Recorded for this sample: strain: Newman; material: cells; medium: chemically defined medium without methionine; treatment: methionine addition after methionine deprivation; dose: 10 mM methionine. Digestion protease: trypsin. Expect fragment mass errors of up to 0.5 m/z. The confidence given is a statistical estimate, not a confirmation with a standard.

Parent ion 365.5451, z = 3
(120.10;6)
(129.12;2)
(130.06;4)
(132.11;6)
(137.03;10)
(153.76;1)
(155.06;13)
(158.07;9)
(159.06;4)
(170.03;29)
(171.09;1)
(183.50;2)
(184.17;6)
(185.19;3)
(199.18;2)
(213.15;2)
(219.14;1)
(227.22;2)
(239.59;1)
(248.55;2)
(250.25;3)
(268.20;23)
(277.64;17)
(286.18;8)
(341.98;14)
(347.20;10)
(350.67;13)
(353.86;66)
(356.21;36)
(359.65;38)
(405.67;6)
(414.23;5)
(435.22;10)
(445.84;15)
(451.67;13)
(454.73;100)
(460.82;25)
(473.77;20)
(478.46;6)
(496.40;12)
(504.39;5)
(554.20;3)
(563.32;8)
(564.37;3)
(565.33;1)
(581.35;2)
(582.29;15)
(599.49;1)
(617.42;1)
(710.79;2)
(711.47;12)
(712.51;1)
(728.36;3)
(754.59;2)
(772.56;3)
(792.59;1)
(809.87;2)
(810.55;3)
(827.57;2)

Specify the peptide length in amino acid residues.
8 residues.

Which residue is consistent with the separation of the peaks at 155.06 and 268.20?
The gap is 113.14, which matches leucine or isoleucine (L/I), residue mass 113.08.

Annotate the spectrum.
Imm-F 120.10
y1-H2O 137.03
y1 155.06
y3^2 184.17
y4^2 248.55
y2-H2O 250.25
y2 268.20
precursor-H2O^3 359.65
b6^2 414.23
b3-NH3 435.22
y7-H2O^2 445.84
y7^2 454.73
y4 496.40
b4-NH3 582.29
b5 728.36
y6 772.56

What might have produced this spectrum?
WK[Label:13C(6)15N(2)]EFEVIK[Label:13C(6)15N(2)]
Match probability: 99%